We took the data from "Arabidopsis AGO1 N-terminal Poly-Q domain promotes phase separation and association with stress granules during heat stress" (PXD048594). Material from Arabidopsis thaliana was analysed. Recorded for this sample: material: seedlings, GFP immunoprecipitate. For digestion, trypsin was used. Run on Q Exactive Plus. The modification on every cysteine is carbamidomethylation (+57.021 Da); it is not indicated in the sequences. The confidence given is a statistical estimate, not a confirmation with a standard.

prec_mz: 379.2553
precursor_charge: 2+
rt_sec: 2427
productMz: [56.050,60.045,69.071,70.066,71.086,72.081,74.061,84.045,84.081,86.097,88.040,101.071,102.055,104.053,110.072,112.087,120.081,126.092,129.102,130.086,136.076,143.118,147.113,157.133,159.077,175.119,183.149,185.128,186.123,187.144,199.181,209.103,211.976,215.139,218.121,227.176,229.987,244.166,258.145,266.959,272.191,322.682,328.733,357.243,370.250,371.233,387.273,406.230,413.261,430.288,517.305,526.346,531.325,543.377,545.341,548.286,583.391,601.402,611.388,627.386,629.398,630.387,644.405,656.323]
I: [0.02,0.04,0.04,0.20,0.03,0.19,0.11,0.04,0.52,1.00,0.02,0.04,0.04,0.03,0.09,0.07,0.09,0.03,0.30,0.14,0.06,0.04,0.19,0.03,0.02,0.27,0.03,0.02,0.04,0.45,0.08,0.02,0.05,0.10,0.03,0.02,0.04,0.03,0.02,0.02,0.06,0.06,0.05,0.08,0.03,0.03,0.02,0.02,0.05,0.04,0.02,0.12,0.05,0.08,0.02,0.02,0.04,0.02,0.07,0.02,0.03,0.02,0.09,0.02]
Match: KGGKLVR (speculative, 25%); KLGGKVR (speculative, 20%)
The evidence is split between these peptides.
Measured neutral mass: 756.496 Da
Peaks accounted for, assuming the first: 72.081 imm V, 84.081 imm K-NH3, 86.097 imm L/I, 112.087 imm R-NH3, 175.119 y1, 186.123 b2, 370.250 precursor-H2O²⁺, 371.233 b4, 387.273 y3, 583.391 b6, 629.398 y6